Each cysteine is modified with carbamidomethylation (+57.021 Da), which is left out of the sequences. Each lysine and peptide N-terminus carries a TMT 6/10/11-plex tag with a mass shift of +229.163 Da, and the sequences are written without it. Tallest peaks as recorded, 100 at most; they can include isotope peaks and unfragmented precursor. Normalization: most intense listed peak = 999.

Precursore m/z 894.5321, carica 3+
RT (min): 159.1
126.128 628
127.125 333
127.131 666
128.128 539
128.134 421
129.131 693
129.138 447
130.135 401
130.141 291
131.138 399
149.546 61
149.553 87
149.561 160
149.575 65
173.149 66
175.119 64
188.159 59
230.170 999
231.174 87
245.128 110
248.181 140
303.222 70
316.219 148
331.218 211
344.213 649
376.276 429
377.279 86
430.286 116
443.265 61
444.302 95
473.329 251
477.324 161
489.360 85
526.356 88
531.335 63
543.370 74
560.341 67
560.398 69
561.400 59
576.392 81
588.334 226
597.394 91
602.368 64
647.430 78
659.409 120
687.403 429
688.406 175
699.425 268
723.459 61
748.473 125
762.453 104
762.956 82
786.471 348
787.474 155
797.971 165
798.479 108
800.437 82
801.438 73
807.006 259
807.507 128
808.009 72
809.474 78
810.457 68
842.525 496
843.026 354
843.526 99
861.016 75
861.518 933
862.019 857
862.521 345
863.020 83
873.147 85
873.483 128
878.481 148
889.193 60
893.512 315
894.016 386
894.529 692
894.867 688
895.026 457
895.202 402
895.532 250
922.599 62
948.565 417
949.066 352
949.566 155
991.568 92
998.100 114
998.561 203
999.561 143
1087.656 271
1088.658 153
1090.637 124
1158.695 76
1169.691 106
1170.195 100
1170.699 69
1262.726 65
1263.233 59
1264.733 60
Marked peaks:
ion	m/z
y1	376.276
y2	477.324
y3	576.392
y4	647.430
y5	748.473
y8	1087.656
y9	1158.695
y11^2	807.006
y12^2	842.525
y14^2	948.565
y15^2	998.100
y18^2	1169.691
b1	344.213
b3	588.334
b4	687.403
b5	786.471
b10^2	762.453
b11^2	797.971
a1	316.219
a3	560.341
a4	659.409
parent^3	894.529
int PF	245.128
int PFVV	443.265
int APK	526.356
int APKA	597.394
int PDAPKA	809.474
whole tag	230.170
tag reporter	126.128
tag reporter	127.125
tag reporter	127.131
tag reporter	128.128
tag reporter	128.134
tag reporter	129.131
tag reporter	129.138
tag reporter	130.135
tag reporter	130.141
tag reporter	131.138
whole tag M+1	231.174
y1 M+1	377.279
b4 M+1	688.406
b10^2 M+1	762.956
b5 M+1	787.474
b11^2 M+1	798.479
y11^2 M+1	807.507
y11^2 M+2	808.009
y12^2 M+1	843.026
y12^2 M+2	843.526
parent^3 M+1	894.867
parent^3 M+2	895.202
parent^3 M+3	895.532
y14^2 M+1	949.066
y14^2 M+2	949.566
y8 M+1	1088.658
y18^2 M+1	1170.195
y18^2 M+2	1170.699
What it could be:
1. NPFVVPDAPKAPEITAVTK, 99%
Elemental formula: C116[13C]12H208N25[15N]3O33; Explained intensity: 68%; Bond coverage: 13 of 18; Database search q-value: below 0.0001; Precursor neutral mass: 2680.574 Da; Stretches of unproven order: P2-F3, P6-D7, P9-K10, P12-I14
Further peaks fit a co-eluting peptide: TVTAM(ox)DVVYALK, charge 2, m/z 893.01; its peaks: b2 430.286, y2 489.360, b3 531.335, y3 560.398, b4 602.368, y4 723.459

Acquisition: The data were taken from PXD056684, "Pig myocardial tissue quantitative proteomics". Organism(s): Sus scrofa domesticus. Sample conditions: strain: Large White; material: myocardial tissue. Proteolysis was carried out with trypsin. Data were collected with HCD fragmentation on Orbitrap Fusion.